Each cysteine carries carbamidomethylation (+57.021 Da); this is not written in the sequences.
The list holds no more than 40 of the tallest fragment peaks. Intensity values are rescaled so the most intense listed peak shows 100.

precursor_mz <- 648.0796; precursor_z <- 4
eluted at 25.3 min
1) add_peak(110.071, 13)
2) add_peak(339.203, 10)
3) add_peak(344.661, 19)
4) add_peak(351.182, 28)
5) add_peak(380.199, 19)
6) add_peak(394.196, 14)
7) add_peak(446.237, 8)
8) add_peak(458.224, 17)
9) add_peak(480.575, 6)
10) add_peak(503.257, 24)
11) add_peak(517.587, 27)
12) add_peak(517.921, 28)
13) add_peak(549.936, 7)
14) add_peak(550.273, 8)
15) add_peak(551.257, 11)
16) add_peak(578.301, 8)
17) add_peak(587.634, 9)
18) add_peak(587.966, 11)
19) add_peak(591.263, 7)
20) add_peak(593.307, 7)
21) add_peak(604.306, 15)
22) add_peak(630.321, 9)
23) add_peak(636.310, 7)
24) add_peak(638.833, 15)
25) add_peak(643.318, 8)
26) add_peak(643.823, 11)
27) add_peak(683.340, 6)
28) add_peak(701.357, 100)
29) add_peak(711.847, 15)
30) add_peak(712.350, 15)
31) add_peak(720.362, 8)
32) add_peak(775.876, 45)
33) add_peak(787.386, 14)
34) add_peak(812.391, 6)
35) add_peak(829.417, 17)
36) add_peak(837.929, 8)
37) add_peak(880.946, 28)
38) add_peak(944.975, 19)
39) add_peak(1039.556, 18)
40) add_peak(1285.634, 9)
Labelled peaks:
y4: 446.237
y5: 503.257
y6: 604.306
y7: 701.357
y7 2+: 351.182
y8: 829.417
y10: 1039.556
y16 2+: 837.929
b5: 591.263
b6 2+: 344.661
b7: 787.386
b7 2+: 394.196
b8 2+: 458.224
b10 2+: 551.257
b12: 1285.634
b12 2+: 643.318
b13 2+: 711.847
b14 2+: 775.876
b14 3+: 517.587
b15 3+: 549.936
b16 2+: 880.946
b16 3+: 587.634
b17 2+: 944.975
b17 3+: 630.321
y8-NH3: 812.391
precursor-NH3 4+: 643.823
int(QPL): 339.203
imm H: 110.071
b14 3+ M+1: 517.921
b15 3+ M+1: 550.273
b16 3+ M+1: 587.966
b13 2+ M+1: 712.350
ID: [Gln->pyro-Glu]-QGHREPVQGEIAHQPLQPTGPSSR
P(correct): 99%
Modified residues: cyclisation to pyroglutamate on the N-terminus | Molecular formula: C110H173N37O36 | Intensity explained: 88% | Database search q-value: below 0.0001 | Protein: Histidine-rich calcium-binding protein (Hrc, Q9WVE4) | Residues whose order the peaks leave open: Q1-E5, G9-E10, I11-A12, P21-R24

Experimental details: Sample species: Mus musculus. Recorded for this sample: material: primary myoblasts; genotype: floxed control (Tnf flox); time: 2 days differentiation; extract: cytoplasmic protein fraction. The peptides result from digestion with trypsin. The spectra come from Orbitrap Exploris 480, and fragmentation was by HCD.